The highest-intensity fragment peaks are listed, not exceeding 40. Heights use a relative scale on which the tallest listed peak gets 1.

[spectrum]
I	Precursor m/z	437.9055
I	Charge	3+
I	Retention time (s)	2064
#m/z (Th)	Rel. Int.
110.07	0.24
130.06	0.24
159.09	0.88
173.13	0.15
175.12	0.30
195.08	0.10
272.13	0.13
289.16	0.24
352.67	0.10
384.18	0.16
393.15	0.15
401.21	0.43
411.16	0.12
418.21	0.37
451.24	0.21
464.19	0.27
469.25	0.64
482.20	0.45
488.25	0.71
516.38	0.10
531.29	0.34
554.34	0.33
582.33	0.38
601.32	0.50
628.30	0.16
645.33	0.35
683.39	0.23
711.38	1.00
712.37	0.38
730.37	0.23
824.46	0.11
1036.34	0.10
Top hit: RPGASLELSPER - secure
PTMs: none
Theoretical neutral mass: 1310.6943 Da
Error: +0.3 ppm
Intensity explained: 55%
Bonds covered: 6 of 11
Source protein: Hydroxyproline dehydrogenase (PRODH2, Q9UF12)
Protein's organism: Homo sapiens
Precursor neutral mass: 1310.695 Da
Labelled peaks:
175.12	y(1)
384.18	y(3)-NH3
401.21	y(3)
451.24	b(5)-H2O
469.25	b(5)
488.25	y(4)
554.34	a(6)
582.33	b(6)
601.32	y(5)
683.39	a(7)
711.38	b(7)
712.37	y(6)-H2O
730.37	y(6)
824.46	b(8)

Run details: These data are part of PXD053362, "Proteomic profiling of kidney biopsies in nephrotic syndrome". Material from Homo sapiens was analysed. Sample conditions: material: laser-microdissected kidney biopsy tissue (FFPE); clinical group: idiopathic nephrotic syndrome. Proteolytic enzyme: trypsin. Precursors were fragmented using HCD; instrument: Orbitrap Exploris 480.